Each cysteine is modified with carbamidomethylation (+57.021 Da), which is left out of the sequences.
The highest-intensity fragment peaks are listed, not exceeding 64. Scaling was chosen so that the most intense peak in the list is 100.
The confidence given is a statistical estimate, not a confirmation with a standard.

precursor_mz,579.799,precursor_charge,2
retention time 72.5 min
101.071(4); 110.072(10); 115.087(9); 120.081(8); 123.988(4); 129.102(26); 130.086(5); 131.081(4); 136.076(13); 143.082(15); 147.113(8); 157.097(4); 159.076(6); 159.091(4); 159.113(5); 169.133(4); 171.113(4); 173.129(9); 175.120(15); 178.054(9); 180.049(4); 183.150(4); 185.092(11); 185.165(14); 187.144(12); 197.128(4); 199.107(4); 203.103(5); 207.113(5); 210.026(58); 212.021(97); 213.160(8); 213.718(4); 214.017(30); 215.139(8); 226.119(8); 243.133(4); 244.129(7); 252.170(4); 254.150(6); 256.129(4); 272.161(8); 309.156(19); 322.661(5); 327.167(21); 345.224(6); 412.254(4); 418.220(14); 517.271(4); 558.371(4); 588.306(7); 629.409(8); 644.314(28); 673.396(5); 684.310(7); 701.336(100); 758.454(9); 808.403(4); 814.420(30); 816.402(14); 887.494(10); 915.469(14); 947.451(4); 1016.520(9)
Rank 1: AATTIGPEGWR
Match confidence: almost certain, 99%
Modified residues: none | Elemental formula: C51H79N15O16 | Calculated mass: 1157.5829 Da | Backbone bonds with an ion: 7 of 10 | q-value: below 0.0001 | Neutral mass: 1157.583 Da | Order not shown by the fragments: P7-E8, G9-W10
Ions assigned:
ion	m/z
a2	115.087
b2	143.082
immonium W	159.091
y1	175.120
b3-H2O	226.119
b3	244.129
TIG-H2O internal	254.150
TIG internal	272.161
y5 2+	322.661
b4-H2O	327.167
y3	418.220
y5	644.314
y6-NH3	684.310
y6	701.336
y7	814.420
y8	915.469
y9	1016.520

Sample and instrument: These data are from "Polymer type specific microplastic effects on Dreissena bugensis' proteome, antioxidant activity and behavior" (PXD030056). Species sampled: Dreissena rostriformis bugensis. Recorded for this sample: material: digestive gland. Protease for the digest: trypsin. Instrument used: Q Exactive HF-X.